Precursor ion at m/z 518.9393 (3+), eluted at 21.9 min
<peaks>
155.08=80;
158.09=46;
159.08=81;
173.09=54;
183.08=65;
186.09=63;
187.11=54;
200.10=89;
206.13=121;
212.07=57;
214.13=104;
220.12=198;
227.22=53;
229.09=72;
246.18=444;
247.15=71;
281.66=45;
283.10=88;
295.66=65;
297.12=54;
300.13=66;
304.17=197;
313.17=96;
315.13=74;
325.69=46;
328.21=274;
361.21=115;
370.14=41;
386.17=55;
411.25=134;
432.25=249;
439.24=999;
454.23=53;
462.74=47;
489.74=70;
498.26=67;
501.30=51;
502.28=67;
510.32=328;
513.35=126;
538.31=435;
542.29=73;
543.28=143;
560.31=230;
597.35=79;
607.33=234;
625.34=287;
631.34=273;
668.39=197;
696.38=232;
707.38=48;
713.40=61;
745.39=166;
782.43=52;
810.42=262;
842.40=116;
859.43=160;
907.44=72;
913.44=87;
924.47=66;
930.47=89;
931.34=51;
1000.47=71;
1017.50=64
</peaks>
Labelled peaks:
| m/z | ion |
|---|---|
| 439.24 | b4 |
| 246.18 | y2 |
| 538.31 | b5 |
| 510.32 | a5 |
| 625.34 | b6 |
| 631.34 | y6 |
| 810.42 | b8 |
| 432.25 | y4 |
| 607.33 | b6-H2O |
| 696.38 | b7 |
| 560.31 | y5 |
| 220.12 | b4^2 |
| 304.17 | b6-H2O^2 |
| 668.39 | a7 |
| 745.39 | y7 |
| 859.43 | y8 |
| 543.28 | y5-NH3 |
| 411.25 | a4 |
| 842.40 | y8-NH3 |
| 361.21 | y3 |
| 214.13 | b2 |
| 313.17 | b6^2 |
| 930.47 | y9 |
| 200.10 | internal-AQ |
| 913.44 | y9-NH3 |
| 159.08 | internal-SA |
| 155.08 | internal-GP |
| 597.35 | a6 |
| 315.13 | internal-QAD |
| 542.29 | y5-H2O |
| 907.44 | b9-NH3 |
| 229.09 | internal-NN |
| 1000.47 | y10-NH3 |
| 489.74 | b10-NH3^2 |
| 498.26 | b10^2 |
| 924.47 | b9 |
| 300.13 | internal-ANN |
| 1017.50 | y10 |
| 186.09 | internal-AN |
| 386.17 | internal-AQAD |
| 187.11 | internal-VS |
| 454.23 | b9-NH3^2 |
| 782.43 | a8 |
| 462.74 | b9^2 |
| 158.09 | internal-AN-CO |
Candidate: RGPQVSANNAQADVK [high]
PTMs: none
Chemical formula: C63H107N23O23
Calculated monoisotopic mass: 1553.7910 Da
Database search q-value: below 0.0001
Protein: Unconventional myosin-VI (myo6a, A0A8M9PH95)
Location: 1060-1074
Protein's organism: Danio rerio
Observed mass: 1553.796 Da
Residues the ladder does not order: R1-G2, P3-Q4, V14-K15

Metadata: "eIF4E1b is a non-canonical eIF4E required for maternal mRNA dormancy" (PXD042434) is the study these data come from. The sample derives from Danio rerio. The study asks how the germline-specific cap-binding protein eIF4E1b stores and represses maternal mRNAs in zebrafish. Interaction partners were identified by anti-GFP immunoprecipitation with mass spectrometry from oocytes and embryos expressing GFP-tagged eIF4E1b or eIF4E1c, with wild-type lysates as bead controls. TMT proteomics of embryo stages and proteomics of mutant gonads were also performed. The proteins had been digested by trypsin. Fragment ions were generated by HCD.